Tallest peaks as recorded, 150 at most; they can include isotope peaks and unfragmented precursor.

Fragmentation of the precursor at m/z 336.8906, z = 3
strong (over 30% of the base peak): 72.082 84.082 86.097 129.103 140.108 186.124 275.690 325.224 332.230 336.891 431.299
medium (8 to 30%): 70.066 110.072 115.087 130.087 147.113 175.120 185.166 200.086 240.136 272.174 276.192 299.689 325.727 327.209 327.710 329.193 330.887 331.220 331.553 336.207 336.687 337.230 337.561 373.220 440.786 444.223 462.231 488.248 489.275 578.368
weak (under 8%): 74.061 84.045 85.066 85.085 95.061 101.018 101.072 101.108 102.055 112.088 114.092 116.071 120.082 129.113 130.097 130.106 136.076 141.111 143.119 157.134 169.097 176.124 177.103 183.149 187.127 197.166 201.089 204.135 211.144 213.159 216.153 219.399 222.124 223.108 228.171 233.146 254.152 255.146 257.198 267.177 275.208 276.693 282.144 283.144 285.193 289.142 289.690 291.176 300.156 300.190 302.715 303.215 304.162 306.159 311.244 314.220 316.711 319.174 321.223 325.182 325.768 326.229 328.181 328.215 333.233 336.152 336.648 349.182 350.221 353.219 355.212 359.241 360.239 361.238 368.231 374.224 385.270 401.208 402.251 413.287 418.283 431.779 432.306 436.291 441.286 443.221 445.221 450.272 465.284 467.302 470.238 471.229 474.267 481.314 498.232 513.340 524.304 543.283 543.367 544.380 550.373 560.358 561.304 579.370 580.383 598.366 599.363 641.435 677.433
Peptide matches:
#1 [Gln->pyro-Glu]-QKKPLVGKK - 99%
Modifications: cyclisation to pyroglutamate on the N-terminus; Formula: C47H85N13O11; Error: +0.8 ppm; Explained intensity: 42%; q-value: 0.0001; Protein: Large ribosomal subunit protein uL4 (RPL4, P36578); Residues: 392-400; Taxon: Homo sapiens; Observed mass: 1007.650 Da; Stretches of unproven order: Q1-K2
Fragment ions:
y1-H2O	129.103
imm(K-NH3)	84.082
prec^3+	336.891
imm(L/I)	86.097
y3	332.230
imm(V)	72.082
y4	431.299
imm(P)	70.066
y1	147.113
prec-NH3^3+	331.220
y1-NH3	130.087
prec-H2O^3+	330.887
b5	578.368
b2	240.136
prec-NH3^3+ 13C	331.553
b3	368.231
a1	84.045
y3-H2O	314.220
y4 13C	432.306
b5^2+	289.690
b3-H2O	350.221
int VGK	285.193
y6^2+	321.223
y3 13C	333.233
y5	544.380
b4	465.284
b5-H2O	560.358
a5	550.373
y4^2+	216.153
y6	641.435
y2	275.208
y4-H2O	413.287
b5 13C	579.370
imm(K-NH3) 13C	85.085
b2-H2O	222.124
b6	677.433
b4^2+	233.146
b2-NH3	223.108
y2-H2O	257.198
b8^2+	431.779
y1^2+	74.061
imm(K)	101.108
imm(Q)	101.072
y7^2+	385.270

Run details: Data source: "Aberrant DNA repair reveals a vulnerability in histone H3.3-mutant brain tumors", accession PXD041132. Species of origin: Homo sapiens. Sample details: strain: U2OS; material: cells (histone gel bands from total extract). Protease: trypsin. Fragmentation by HCD; spectra measured on Q Exactive HF.